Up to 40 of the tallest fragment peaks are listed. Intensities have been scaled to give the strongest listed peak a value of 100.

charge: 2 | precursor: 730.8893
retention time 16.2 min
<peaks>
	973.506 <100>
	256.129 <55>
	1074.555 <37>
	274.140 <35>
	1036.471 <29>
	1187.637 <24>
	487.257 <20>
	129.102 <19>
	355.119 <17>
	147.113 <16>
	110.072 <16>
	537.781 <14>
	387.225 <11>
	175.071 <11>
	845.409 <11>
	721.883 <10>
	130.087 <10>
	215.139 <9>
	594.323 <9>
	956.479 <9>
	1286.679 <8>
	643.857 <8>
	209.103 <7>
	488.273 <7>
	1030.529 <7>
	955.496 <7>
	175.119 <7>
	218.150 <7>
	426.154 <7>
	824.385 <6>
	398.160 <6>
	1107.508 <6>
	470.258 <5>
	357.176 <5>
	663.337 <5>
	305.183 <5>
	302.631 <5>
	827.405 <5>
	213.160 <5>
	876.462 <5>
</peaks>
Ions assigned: y10 (973.506), b3-H2O (256.129), y11 (1074.555), b3 (274.140), y12 (1187.637), y10++ (487.257), y1-H2O (129.102), y1 (147.113), y11++ (537.781), b4 (387.225), b2 (175.071), p-H2O++ (721.883), y1-NH3 (130.087), LT internal (215.139), y12++ (594.323), y10-NH3 (956.479), y13++ (643.857), b5 (488.273), y10-H2O (955.496), y2 (218.150), b5-H2O (470.258), y7 (663.337), y3 (305.183), VL internal (213.160), y9 (876.462)
Potential peptides:
  SSVLTPGRPSSSSAK	confident
Mods: none; Calculated monoisotopic mass: 1459.7631 Da; Explained intensity: 76%; Backbone bonds with an ion: 9 of 14; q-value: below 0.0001; Source protein: Chromobox protein 1 (EmuJ_000830000, A0A068YEQ2); Position in protein: 75-89; Protein's organism: Echinococcus multilocularis; Precursor neutral mass: 1459.764 Da; Order not shown by the fragments: G7-R8, P9-S12

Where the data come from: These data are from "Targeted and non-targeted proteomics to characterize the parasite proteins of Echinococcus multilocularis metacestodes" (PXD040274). This sample is of Echinococcus multilocularis origin. The sample: material: metacestode vesicle tissue; method: nanoLC C18, Q Exactive, data-dependent label-free. The proteins underwent trypsin digestion. Precursor fragmentation: HCD.